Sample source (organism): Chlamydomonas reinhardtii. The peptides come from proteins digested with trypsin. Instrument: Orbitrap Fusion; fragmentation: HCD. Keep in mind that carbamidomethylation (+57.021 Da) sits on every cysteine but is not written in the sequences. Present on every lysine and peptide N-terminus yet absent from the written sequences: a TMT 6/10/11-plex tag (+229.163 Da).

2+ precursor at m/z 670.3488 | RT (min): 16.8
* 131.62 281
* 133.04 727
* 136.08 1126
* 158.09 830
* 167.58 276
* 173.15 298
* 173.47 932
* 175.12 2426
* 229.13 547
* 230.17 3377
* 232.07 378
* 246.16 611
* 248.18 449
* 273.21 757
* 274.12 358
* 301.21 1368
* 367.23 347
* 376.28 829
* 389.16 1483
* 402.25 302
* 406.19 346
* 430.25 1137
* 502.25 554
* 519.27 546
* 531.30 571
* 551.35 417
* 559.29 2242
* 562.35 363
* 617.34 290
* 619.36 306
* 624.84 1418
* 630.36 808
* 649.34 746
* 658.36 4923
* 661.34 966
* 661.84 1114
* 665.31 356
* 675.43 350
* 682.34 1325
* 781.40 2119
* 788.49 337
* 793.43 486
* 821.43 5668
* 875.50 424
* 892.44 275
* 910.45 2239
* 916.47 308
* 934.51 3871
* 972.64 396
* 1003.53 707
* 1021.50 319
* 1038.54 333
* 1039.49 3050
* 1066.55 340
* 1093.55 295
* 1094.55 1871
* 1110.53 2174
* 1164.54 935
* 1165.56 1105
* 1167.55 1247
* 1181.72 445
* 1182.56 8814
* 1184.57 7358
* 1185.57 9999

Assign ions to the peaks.
b5 821.43, b4 658.36, b6 934.51, cleaved tag 230.17, y8 1039.49, y1 175.12, b3 559.29, y7 910.45, y6 781.40, b7 1094.55, y3-NH3 389.16, b1 301.21, y5 682.34, b2 430.25, imm. Y 136.08, precursor-NH3++ 661.84, precursor-H2O++ 661.34, y1-NH3 158.09, a1 273.21, imm. C(cam) 133.04, y2 246.16, a3 531.30, y4-NH3 502.25, y2-NH3 229.13, y4 519.27, a5 793.43, CA internal 232.07, LC internal 274.12, y5-NH3 665.31, y3 406.19, a7 1066.55, a2 402.25, y7-H2O 892.44

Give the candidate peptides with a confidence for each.
AEEVYLCAR (99%)

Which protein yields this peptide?
Uncharacterized protein (CHLRE_14g613800v5, A0A2K3CXF9), residues 226 to 234.

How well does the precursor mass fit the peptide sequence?
The theoretical value, m/z 670.3475, yields a relative error of +1.9 ppm.

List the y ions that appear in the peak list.
y1, y2, y3, y4, y5, y6, y7 and y8.

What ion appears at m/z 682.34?
You are looking at y5 at m/z 682.34, which corresponds to the last 5 residues (YLCAR), charge 1+.